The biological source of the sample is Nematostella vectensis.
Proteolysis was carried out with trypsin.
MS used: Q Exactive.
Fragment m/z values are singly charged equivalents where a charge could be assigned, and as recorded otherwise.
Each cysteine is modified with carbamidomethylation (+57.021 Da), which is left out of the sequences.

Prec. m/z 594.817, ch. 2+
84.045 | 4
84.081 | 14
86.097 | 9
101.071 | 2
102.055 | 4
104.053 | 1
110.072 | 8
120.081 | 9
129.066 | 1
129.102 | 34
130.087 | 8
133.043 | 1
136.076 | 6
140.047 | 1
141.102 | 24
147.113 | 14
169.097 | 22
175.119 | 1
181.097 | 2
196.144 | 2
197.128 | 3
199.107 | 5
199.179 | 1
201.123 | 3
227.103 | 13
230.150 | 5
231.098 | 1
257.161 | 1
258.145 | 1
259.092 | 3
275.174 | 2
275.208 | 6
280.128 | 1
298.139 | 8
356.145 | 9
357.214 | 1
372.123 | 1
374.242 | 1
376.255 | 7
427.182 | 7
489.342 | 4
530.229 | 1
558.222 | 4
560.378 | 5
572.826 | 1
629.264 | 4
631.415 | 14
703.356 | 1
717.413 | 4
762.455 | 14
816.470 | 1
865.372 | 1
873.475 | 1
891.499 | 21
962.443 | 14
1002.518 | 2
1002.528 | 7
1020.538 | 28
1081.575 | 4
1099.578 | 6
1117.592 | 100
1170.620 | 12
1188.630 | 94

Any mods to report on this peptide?
None to report.

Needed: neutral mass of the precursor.
1187.619 Da = 2 × (m/z − 1.00728).

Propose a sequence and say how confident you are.
APEEMAALTKK
Certainty: 99%

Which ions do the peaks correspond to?
84.045 -> Imm-E-H2O | 84.081 -> Imm-K-NH3 | 86.097 -> Imm-L/I | 102.055 -> Imm-E | 104.053 -> Imm-M | 129.102 -> y1-H2O | 130.087 -> y1-NH3 | 141.102 -> a2 | 147.113 -> y1 | 169.097 -> b2 | 199.107 -> internal PE-CO | 227.103 -> internal PE | 230.150 -> internal TK | 231.098 -> internal EE-CO | 259.092 -> internal EE | 275.208 -> y2 | 280.128 -> b3-H2O | 298.139 -> b3 | 356.145 -> internal PEE | 357.214 -> internal AALT | 376.255 -> y3 | 427.182 -> b4 | 489.342 -> y4 | 530.229 -> a5 | 558.222 -> b5 | 560.378 -> y5 | 629.264 -> b6 | 631.415 -> y6 | 762.455 -> y7 | 891.499 -> y8 | 1002.528 -> y9-H2O | 1020.538 -> y9 | 1099.578 -> y10-H2O | 1117.592 -> y10 | 1188.630 -> p